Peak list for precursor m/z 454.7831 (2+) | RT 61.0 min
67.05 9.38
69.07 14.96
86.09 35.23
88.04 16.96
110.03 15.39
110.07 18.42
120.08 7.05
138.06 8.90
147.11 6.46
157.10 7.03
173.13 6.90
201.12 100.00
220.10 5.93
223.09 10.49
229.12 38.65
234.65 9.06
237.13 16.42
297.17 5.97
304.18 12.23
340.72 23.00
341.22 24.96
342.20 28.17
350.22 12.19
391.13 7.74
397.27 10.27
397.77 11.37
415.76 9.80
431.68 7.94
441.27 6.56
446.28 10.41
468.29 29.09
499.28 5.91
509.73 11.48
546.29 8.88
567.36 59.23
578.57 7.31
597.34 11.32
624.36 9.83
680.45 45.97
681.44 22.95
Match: DLIVHIAK
Probability correct: 95%
Intensity explained: 59%; Protein: Glyceraldehyde-3-phosphate dehydrogenase (L484_006912, W9SF99); Residues: 340-347; Termini: one end was not made by the enzyme; Order not fixed by the main ion series: H5-A7
Peak annotations: 147.11 = y1, 468.29 = y4, 234.65 = y4++, 567.36 = y5, 680.45 = y6, 340.72 = y6++, 397.27 = y7++, 229.12 = b2, 342.20 = b3, 441.27 = b4, 201.12 = a2, 350.22 = int. IVH, 86.09 = immonium L/I, 110.07 = immonium H

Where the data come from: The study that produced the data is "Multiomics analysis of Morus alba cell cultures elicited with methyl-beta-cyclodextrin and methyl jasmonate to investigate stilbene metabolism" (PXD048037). The sample derives from Morus alba. The sample: material: suspension culture cells; extract: total protein, phenol extraction, tryptic digest. Proteolysis was carried out with trypsin. Fragmentation: CID; instrument: 6550 iFunnel Q-TOF LC/MS.